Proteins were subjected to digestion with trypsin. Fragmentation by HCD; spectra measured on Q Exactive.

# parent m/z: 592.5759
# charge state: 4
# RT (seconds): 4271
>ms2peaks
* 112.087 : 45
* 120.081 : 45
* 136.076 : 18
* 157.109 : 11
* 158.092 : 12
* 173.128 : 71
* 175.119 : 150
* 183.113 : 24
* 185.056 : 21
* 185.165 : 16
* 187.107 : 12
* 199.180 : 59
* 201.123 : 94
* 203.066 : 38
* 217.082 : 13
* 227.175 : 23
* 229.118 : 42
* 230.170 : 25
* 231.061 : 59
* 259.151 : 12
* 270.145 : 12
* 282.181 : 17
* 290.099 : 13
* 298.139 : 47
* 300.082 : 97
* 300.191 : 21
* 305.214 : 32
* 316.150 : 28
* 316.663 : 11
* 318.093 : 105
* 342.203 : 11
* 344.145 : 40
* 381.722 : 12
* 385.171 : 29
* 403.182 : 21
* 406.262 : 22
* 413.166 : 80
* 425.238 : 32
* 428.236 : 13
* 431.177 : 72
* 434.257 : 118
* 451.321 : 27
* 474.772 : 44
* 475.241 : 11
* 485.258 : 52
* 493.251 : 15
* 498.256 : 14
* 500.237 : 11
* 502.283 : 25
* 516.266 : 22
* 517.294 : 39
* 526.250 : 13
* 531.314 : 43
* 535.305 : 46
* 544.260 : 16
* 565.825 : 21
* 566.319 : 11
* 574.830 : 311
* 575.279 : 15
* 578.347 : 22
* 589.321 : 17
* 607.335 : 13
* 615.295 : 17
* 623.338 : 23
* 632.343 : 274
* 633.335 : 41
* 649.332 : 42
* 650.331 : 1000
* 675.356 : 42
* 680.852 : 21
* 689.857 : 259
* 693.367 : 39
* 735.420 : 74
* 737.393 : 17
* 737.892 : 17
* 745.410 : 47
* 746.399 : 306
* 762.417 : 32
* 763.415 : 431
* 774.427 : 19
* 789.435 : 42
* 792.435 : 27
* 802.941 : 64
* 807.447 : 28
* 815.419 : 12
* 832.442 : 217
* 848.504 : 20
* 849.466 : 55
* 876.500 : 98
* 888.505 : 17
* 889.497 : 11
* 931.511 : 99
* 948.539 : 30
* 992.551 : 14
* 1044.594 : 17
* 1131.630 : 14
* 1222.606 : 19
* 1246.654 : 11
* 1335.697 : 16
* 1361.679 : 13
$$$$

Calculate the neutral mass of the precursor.
With 1.00728 as the proton mass, (m/z − 1.00728) × 4 = 2366.274 Da.

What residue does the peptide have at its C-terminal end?
That is arginine (R).

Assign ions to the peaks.
175.12	y1 +R
502.28	y4 +GNR
381.72	y6^2 +IF
849.47	y7 +S
425.24	y7^2
948.54	y8 +V
474.77	y8^2
531.31	y9^2 +L
574.83	y10^2 +S
632.34	y11^2 +D
689.86	y12^2 +D
746.40	y13^2 +L
802.94	y14^2 +L
434.26	b1 +(+304.21)-E
535.31	b2 +T
650.33	b3 +D
763.42	b4 +L
876.50	b5 +L
157.11	y1-18
158.09	y1-17
428.24	y3-17
485.26	y4-17
316.66	y5-17^2
832.44	y7-17
931.51	y8-17
1044.59	y9-17
1131.63	y10-17
565.83	y10-18^2
566.32	y10-17^2
1246.65	y11-17
623.34	y11-18^2
1361.68	y12-17
680.85	y12-18^2
737.39	y13-18^2
737.89	y13-17^2
517.29	b2-18
745.41	b4-18
406.26	a1
735.42	a4
848.50	a5
173.13	internal-SL-28
183.11	internal-SL-18
185.06	internal-DS-18
187.11	internal-VS
199.18	internal-LL-28
201.12	internal-SL
203.07	internal-DS
217.08	internal-TD
227.18	internal-LL
229.12	internal-DL
231.06	internal-DD
282.18	internal-SLV-18
298.14	internal-DSL-18
300.08	internal-DDS-18
300.19	internal-SLV
316.15	internal-DSL
318.09	internal-DDS
342.20	internal-DLL
344.15	internal-LDD
431.18	internal-LDDS
475.24	internal-FGNR
112.09	immonium R-17
120.08	immonium F
305.21	intact tag

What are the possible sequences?
(+304.21)-ETDLLLDDSLVSIFGNRR
Confidence in the match: 0.99

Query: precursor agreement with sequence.
The error is -0.9 ppm, given a calculated m/z of 592.5764.